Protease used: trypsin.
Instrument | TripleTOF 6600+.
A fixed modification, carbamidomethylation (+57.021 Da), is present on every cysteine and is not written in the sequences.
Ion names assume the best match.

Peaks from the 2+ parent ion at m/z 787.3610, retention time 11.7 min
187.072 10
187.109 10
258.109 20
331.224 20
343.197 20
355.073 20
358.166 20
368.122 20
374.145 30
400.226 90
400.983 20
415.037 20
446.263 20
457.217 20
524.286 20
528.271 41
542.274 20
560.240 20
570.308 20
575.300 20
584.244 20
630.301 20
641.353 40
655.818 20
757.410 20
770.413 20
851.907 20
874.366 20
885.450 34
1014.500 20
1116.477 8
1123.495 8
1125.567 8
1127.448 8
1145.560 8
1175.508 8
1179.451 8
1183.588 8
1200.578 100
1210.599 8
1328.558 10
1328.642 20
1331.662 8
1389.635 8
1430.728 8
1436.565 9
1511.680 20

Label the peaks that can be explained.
{"400.226": "y4", "757.410": "y7 +QTQ", "885.450": "y8 +Q", "1014.500": "y9 +E", "1200.578": "y10 +W", "1328.642": "y11 +Q", "374.145": "b3 +MNQ", "1328.558": "b11", "655.818": "y11-H2O²⁺"}

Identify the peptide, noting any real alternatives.
MNQWEQQTQGPAR, 99%

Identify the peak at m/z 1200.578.
The peak at m/z 1200.578 is assigned to y10, which represents the last 10 residues (WEQQTQGPAR), charge 1+.

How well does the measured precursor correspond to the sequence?
The error is -1.8 ppm, given a calculated m/z of 787.3624.

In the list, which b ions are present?
b3 and b11.